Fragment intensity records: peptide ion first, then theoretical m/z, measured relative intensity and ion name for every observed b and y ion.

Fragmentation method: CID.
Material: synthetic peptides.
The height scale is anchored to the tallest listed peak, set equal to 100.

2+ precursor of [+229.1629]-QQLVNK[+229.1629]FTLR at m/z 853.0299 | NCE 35
358.229 63 b1
389.251 10 y3
447.292 10 y5(2+)
486.287 70 b2
504.314 10 y6(2+)
536.319 30 y4
553.848 17 y7(2+)
585.374 30 b6(2+)
599.371 53 b3
610.390 10 y8(2+)
658.908 40 b7(2+)
674.419 60 y9(2+)
698.440 70 b4
709.432 80 b8(2+)
765.974 100 b9(2+)
812.483 57 b5
893.577 33 y5
1007.620 77 y6
1106.688 53 y7
1169.741 27 b6
1219.772 77 y8
1316.809 20 b7
1347.831 87 y9
1417.857 30 b8
1530.941 87 b9

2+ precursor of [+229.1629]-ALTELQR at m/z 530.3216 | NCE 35
175.119 17 y1
273.156 8 y4(2+)
301.207 16 b1
303.178 2 y2
414.291 14 b2
416.262 68 y3
515.339 13 b3
545.304 4 y4
644.382 100 b4
646.352 14 y5
757.466 38 b5
759.436 21 y6
885.524 35 b6

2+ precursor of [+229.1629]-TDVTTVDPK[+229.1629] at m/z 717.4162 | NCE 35
376.276 6 y1
446.245 4 b2
473.328 100 y2
545.313 2 b3
588.355 2 y3
646.361 1 b4
687.424 1 y4
747.409 1 b5
846.477 2 b6
889.519 2 y6
961.504 94 b7
988.588 2 y7

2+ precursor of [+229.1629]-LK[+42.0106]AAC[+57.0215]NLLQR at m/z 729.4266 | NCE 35
303.178 9 y2
343.254 59 b1
408.236 4 b5(2+)
416.262 13 y3
465.257 9 b6(2+)
513.360 100 b2
521.799 95 b7(2+)
529.346 11 y4
558.303 4 y9(2+)
578.341 4 b8(2+)
584.397 62 b3
642.371 2 b9(2+)
643.389 20 y5
655.434 53 b4
803.419 19 y6
815.465 18 b5
874.456 36 y7
929.508 35 b6
945.493 55 y8
1042.592 39 b7
1115.599 38 y9
1155.676 20 b8
1283.734 10 b9

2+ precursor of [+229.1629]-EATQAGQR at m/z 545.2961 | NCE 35
175.119 35 y1
303.178 3 y2
330.675 4 y6(2+)
359.213 48 b1
360.199 20 y3
366.193 12 y7(2+)
430.250 31 b2
431.236 35 y4
531.298 31 b3
559.295 11 y5
659.356 61 b4
660.342 45 y6
730.393 76 b5
731.379 100 y7
787.415 29 b6
915.473 49 b7

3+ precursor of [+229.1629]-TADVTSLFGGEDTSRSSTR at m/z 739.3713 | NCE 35
276.167 2 y2
303.670 4 y5(2+)
331.218 5 b1
347.186 2 y6(2+)
363.199 4 y3
397.709 77 y7(2+)
402.255 6 b2
450.231 16 y4
455.223 20 y8(2+)
517.282 61 b3
519.744 2 y9(2+)
548.255 4 y10(2+)
576.766 11 y11(2+)
606.332 2 y5
616.350 15 b4
650.300 9 y12(2+)
693.364 4 y6
706.842 27 y13(2+)
717.398 50 b5
750.358 6 y14(2+)
794.411 10 y7
800.882 11 y15(2+)
804.430 19 b6
850.416 100 y16(2+)
883.942 11 b15(2+)
907.929 8 y17(2+)
909.438 3 y8
917.514 17 b7
927.458 7 b16(2+)
943.448 22 y18(2+)
970.974 4 b17(2+)
1021.497 30 b18(2+)
1064.583 7 b8
1095.503 1 y10
1121.604 3 b9
1152.524 2 y11
1178.625 2 b10
1299.592 1 y12
1307.668 7 b11
1422.695 21 b12